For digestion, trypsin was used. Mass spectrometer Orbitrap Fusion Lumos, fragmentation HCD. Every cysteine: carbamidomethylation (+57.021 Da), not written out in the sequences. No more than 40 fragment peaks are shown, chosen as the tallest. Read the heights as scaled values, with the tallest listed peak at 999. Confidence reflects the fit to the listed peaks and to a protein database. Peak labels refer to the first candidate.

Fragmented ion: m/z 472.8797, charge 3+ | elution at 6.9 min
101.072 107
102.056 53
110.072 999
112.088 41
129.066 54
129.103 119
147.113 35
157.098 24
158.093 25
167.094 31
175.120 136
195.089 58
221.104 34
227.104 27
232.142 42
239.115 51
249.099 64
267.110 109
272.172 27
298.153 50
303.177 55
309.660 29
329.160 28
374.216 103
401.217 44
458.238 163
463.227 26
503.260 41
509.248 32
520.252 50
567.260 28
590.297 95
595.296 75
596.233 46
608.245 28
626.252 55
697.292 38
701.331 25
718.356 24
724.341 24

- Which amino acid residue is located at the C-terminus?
  Arginine, symbol R.

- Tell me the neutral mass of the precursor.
  1415.617 Da; that is (m/z − 1.00728) times 3.

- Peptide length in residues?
  Peptide length = 13 residues.

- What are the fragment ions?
  101.072 → imm. Q
102.056 → imm. E
110.072 → imm. H
112.088 → imm. R-NH3
158.093 → y1-NH3+
167.094 → internal-HG-CO
175.120 → y1+
195.089 → internal-HG
227.104 → internal-PE
239.115 → a2+
249.099 → b2-H2O+
267.110 → b2+
298.153 → y5++
401.217 → y3+
458.238 → y4+
567.260 → y11-NH3++
595.296 → y5+
724.341 → y6+

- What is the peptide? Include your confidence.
  HEQSGGPEHGPER (confident)

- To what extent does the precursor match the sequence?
  The error is -0.4 ppm relative to the theoretical m/z of 472.8799.